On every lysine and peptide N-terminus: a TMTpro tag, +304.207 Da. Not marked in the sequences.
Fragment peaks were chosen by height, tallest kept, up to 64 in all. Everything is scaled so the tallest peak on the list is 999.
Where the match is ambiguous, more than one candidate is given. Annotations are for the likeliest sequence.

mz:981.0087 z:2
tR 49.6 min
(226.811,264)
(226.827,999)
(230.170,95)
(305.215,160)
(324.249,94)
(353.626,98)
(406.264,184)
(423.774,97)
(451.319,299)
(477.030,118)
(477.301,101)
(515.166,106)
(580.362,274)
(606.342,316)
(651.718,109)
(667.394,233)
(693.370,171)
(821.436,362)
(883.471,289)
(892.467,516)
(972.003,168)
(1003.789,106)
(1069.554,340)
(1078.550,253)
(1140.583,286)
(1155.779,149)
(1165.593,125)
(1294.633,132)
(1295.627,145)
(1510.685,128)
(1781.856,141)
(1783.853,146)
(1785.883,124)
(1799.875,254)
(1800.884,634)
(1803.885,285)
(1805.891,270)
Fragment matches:
451.319 → y1
580.362 → y2
667.394 → y3
883.471 → y5
1069.554 → y6
1140.583 → y7
406.264 → b1
477.301 → b2
606.342 → b3
693.370 → b4
821.436 → b5
892.467 → b6
1078.550 → b7
1165.593 → b8
1294.633 → b9
1510.685 → b11
972.003 → prec-H2O^2
305.215 → cleaved tag
1295.627 → b9 iso1
Likeliest peptide: TAESQAWSESEK (prob. 99%)
Formula: C72[13C]14H135N17[15N]4O30 | Calculated monoisotopic mass: 1960.0035 Da | Precursor mass error: -0.3 ppm | Intensity explained: 52% | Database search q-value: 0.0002 | Source protein: Aspartokinase (lysC, Q6MRF3) | Position in protein: 53-64 | Stretches of unproven order: none

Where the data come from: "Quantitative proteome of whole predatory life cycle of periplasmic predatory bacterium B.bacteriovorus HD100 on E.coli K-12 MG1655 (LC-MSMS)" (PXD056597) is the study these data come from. The sample comes from Bdellovibrio bacteriovorus HD100. The sample: strain: HD100 and K-12 MG1655; material: cell pellet; genotype: wild type; medium: Ca/HEPES buffer. Peptides were produced with trypsin as the protease. Spectra were acquired on Orbitrap Fusion Lumos.